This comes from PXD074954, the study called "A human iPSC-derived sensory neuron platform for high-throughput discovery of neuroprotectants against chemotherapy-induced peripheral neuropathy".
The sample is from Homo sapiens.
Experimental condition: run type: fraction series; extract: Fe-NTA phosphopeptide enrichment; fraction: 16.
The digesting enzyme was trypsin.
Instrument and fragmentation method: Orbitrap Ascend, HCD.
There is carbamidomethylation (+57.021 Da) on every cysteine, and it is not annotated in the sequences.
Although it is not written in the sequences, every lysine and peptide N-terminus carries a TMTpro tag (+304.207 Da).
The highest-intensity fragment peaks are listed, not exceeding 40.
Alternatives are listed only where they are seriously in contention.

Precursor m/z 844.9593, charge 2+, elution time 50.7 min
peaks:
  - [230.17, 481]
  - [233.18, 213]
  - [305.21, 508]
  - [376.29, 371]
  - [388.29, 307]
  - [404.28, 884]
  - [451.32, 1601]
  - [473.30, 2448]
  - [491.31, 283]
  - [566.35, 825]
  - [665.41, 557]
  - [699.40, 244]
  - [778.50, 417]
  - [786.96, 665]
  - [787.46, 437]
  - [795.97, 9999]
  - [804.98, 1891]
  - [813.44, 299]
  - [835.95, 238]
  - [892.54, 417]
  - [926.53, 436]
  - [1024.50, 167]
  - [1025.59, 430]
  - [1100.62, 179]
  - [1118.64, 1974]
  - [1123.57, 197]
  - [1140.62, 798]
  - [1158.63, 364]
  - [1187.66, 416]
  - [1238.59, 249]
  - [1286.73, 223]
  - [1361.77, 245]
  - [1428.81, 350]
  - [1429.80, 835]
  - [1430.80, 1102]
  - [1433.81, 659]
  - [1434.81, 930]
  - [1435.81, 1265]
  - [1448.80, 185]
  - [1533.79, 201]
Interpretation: VS[+79.9663]PENLVDK, 99%
Chemical formula: C59[13C]14H124N13[15N]4O25P
Theoretical neutral mass: 1687.9043 Da
Error: -0.1 ppm
Backbone bonds with an ion: 7 of 8
Protein: Nuclear receptor corepressor 1 (NCOR1, O75376)
Residues: 2119-2127
Organism: Homo sapiens
Order taken from the database: P3-E4
Assignments:
305.21	whole tag
376.29	a(1)
404.28	b(1)
451.32	y(1)
473.30	b(2)-H3PO4
566.35	y(2)
665.41	y(3)
699.40	b(4)-H3PO4
778.50	y(4)
795.97	precursor-H3PO4^2+
813.44	b(5)-H3PO4
835.95	precursor-H2O^2+
892.54	y(5)
926.53	b(6)-H3PO4
1024.50	b(6)
1025.59	b(7)-H3PO4
1100.62	y(7)-H2O
1118.64	y(7)
1123.57	b(7)
1140.62	b(8)-H3PO4
1187.66	y(8)-H3PO4
1238.59	b(8)